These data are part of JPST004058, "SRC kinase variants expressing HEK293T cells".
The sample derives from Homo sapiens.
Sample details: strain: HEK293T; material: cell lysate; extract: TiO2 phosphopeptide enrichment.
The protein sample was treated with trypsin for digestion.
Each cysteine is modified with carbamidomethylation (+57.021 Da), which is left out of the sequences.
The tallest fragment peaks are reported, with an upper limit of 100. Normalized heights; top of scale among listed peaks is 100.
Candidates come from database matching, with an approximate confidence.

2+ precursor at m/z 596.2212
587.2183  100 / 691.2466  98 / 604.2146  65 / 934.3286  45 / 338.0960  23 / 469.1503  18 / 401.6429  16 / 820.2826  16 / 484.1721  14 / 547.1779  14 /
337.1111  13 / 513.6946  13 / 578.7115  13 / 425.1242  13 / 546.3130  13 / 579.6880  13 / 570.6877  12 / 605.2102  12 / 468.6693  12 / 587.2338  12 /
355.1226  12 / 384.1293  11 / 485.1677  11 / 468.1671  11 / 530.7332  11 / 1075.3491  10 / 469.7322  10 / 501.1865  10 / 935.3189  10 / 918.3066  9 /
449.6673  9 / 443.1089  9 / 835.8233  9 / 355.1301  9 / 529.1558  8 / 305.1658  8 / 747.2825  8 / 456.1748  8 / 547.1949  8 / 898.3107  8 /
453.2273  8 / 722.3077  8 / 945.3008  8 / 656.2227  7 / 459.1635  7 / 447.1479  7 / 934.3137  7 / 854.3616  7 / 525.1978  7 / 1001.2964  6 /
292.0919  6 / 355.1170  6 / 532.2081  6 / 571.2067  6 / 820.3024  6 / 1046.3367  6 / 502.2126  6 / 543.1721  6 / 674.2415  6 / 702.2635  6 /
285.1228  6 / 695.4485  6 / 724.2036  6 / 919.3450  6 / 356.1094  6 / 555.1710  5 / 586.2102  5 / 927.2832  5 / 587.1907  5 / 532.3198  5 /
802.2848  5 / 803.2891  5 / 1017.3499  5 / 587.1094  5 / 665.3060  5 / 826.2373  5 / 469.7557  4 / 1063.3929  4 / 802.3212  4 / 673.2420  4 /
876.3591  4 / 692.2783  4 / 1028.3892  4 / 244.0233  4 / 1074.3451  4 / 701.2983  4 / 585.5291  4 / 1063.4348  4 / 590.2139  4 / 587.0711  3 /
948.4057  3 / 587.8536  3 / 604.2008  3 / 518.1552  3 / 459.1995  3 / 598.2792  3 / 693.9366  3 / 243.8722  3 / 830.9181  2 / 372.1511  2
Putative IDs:
  QENESGY[+79.9663]ER (0.99)
Molecular formula: C44H67N14O23P | Matched intensity: 42% | Cleavages seen: 6 of 8 | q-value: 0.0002 | From protein: Heterogeneous nuclear ribonucleoprotein U-like protein 1 (HNRNPUL1, Q9BUJ2) | Species: Homo sapiens | Precursor neutral mass: 1190.428 Da
Ions assigned: 355.12 (b3-NH3), 372.15 (b3), 401.64 (y6-H2O++), 459.16 (y7-NH3++), 484.17 (b4-NH3), 501.19 (b4), 547.19 (y3), 571.21 (b5-NH3), 586.21 (y4-H2O), 587.19 (y4-NH3), 587.22 (p-H2O++), 604.21 (y4), 673.24 (y5-H2O), 691.25 (y5), 802.28 (y6-H2O), 803.29 (y6-H2O isotope), 820.28 (y6), 934.33 (y7), 1046.34 (y8-NH3), 1063.39 (y8)